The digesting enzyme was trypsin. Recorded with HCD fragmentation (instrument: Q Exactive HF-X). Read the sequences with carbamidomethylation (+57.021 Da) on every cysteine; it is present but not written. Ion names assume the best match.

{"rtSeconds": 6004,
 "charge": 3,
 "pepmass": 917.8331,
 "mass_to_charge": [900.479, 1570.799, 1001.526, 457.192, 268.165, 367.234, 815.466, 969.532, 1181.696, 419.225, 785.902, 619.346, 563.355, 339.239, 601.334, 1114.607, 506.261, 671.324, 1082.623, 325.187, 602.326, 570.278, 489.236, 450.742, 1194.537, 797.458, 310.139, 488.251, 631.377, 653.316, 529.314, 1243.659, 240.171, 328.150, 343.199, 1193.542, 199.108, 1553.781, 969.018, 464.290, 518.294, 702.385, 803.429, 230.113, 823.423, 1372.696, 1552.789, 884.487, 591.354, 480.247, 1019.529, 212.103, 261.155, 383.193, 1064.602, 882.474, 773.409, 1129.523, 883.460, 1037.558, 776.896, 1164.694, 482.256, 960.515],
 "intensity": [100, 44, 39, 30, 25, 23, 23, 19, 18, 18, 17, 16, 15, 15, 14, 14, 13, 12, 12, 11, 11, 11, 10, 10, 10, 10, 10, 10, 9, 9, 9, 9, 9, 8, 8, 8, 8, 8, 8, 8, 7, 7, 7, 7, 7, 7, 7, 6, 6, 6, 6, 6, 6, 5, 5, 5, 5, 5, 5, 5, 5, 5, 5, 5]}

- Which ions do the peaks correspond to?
  y9	900.479
y15	1570.799
y10	1001.526
PTEE internal	457.192
PGL internal	268.165
VPGL internal	367.234
b7	815.466
b9	969.532
b11	1181.696
y4	419.225
y15 2+	785.902
b5	619.346
PVPGLV internal	563.355
b5-H2O	601.334
y11	1114.607
b4	506.261
PTEELT internal	671.324
b10	1082.623
b3-H2O	325.187
b5-NH3	602.326
PTEEL internal	570.278
b4-NH3	489.236
y9 2+	450.742
b7-H2O	797.458
PTE-H2O internal	310.139
b4-H2O	488.251
y6	631.377
y12	1243.659
PTE internal	328.150
b3	343.199
PT internal	199.108
y15-NH3	1553.781
y19 2+	969.018
PVPGL internal	464.290
y5	518.294
y8	803.429
b2	230.113
y13	1372.696
y15-H2O	1552.789
a5	591.354
b2-H2O	212.103
y2	261.155
PGDL internal	383.193
y9-H2O	882.474
y9-NH3	883.460
y15-H2O 2+	776.896

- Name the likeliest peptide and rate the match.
  QTIYLPVPGLVPTEELTPGDLVGTNK, probability 0.99

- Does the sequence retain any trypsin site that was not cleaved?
  There are none.

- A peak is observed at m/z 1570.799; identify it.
  m/z 1570.799 represents y15, namely the last 15 residues (PTEELTPGDLVGTNK), charge 1+.

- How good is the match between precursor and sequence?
  Against the calculated m/z of 917.8320, the error is +1.2 ppm.